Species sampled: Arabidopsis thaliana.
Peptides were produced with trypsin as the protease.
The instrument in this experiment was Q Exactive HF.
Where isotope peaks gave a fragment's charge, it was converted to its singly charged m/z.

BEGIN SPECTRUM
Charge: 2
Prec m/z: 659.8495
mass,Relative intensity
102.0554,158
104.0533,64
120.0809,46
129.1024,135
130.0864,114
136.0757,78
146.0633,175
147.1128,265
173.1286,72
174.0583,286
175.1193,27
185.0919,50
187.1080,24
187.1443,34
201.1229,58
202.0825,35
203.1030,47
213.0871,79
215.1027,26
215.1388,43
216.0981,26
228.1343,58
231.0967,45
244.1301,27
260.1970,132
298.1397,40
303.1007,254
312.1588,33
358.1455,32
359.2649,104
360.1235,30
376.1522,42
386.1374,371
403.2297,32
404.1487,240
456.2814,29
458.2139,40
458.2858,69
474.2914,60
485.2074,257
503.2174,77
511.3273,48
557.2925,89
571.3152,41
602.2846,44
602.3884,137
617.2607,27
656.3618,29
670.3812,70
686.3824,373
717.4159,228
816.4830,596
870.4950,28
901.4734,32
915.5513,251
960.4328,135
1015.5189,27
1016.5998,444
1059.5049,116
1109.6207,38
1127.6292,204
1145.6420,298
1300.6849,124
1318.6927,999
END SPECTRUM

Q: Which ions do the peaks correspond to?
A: 147.1128 [y_1], 260.1970 [y_2], 359.2649 [y_3], 474.2914 [y_4], 602.3884 [y_5], 717.4159 [y_6], 816.4830 [y_7], 915.5513 [y_8], 1016.5998 [y_9], 1145.6420 [y_10], 174.0583 [b_1], 303.1007 [b_2], 404.1487 [b_3], 503.2174 [b_4], 602.2846 [b_5], 960.4328 [b_8], 1059.5049 [b_9], 129.1024 [y_1-H2O], 130.0864 [y_1-NH3], 456.2814 [y_4-H2O], 1127.6292 [y_10-H2O], 386.1374 [b_3-H2O], 485.2074 [b_4-H2O], 146.0633 [a_1], 376.1522 [a_3], 1318.6927 [precursor], 173.1286 [internal TV-CO], 187.1080 [internal VD-CO], 201.1229 [internal TV], 203.1030 [internal ET-CO], 213.0871 [internal ET-H2O], 215.1027 [internal VD], 231.0967 [internal ET], 244.1301 [internal DK], 102.0554 [E immonium], 104.0533 [M immonium]

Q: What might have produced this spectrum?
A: [Acetyl]-METVVDKDVLK
Assignment confidence: 0.99
Not ruled out: none in contention

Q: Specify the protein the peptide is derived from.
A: TIP41-like protein (TIP41L, Q8VXY4), residues 1 to 11; the same sequence is also encoded elsewhere (other genes: 2).

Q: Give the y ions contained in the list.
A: y1, y2, y3, y4, y5, y6, y7, y8, y9 and y10.

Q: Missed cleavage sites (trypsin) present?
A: 1, after K7.